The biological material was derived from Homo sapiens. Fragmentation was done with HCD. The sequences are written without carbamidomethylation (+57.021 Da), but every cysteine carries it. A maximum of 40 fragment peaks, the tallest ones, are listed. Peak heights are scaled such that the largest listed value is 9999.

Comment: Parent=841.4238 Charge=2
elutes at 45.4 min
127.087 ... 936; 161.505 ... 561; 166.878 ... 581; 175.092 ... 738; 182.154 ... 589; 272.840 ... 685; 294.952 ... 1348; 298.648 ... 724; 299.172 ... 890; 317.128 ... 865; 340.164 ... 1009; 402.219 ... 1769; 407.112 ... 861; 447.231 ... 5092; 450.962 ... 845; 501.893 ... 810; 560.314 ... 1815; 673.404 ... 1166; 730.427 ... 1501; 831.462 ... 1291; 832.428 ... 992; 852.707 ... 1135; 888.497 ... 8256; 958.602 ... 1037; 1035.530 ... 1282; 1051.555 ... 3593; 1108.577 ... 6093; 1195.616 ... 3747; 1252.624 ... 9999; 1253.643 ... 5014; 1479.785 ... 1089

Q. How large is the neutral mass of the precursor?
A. From (m/z − 1.00728) × 2 we get 1680.833 Da.

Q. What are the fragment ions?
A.
- 447.231: y4
- 560.314: y5
- 673.404: y6
- 730.427: y7
- 831.462: y8
- 888.497: y9
- 1051.555: y10
- 1108.577: y11
- 1195.616: y12
- 1252.624: y13
- 317.128: b4
- 175.092: a2
- 832.428: p-18^2

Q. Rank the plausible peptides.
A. AMGGLGSGYGTGLLSANR
Match probability: 99%
Alternatives: none in contention

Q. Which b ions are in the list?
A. b4.